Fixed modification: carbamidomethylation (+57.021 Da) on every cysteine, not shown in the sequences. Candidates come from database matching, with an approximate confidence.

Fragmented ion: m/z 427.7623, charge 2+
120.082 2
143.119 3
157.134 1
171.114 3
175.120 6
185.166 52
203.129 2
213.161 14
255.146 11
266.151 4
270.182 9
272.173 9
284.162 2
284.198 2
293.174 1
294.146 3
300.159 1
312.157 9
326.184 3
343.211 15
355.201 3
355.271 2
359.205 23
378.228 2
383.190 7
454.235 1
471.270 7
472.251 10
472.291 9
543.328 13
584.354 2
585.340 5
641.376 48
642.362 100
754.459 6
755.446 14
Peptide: VLGLQ[Deamidated]APR [99%]
Calculated monoisotopic mass: 853.5022 Da
Mass error: +9.2 ppm
Share of listed intensity explained: 64%
Protein match: Myosin regulatory light chain 10 (MYL10, Q9BUA6)
Organism: Homo sapiens
Explained peaks: 143.119 (int LG-CO), 171.114 (int LG), 175.120 (y1), 185.166 (a2), 213.161 (b2), 255.146 (y2-NH3), 270.182 (b3), 272.173 (y2), 284.198 (int LGL), 293.174 (y5++), 300.159 (int GLQ[Deamidated]), 326.184 (y3-NH3), 343.211 (y3), 378.228 (y7++), 472.251 (y4), 585.340 (y5), 642.362 (y6), 755.446 (y7)

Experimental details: Taxon: Homo sapiens. Enzymatic digestion was performed using trypsin. Frag. method: HCD.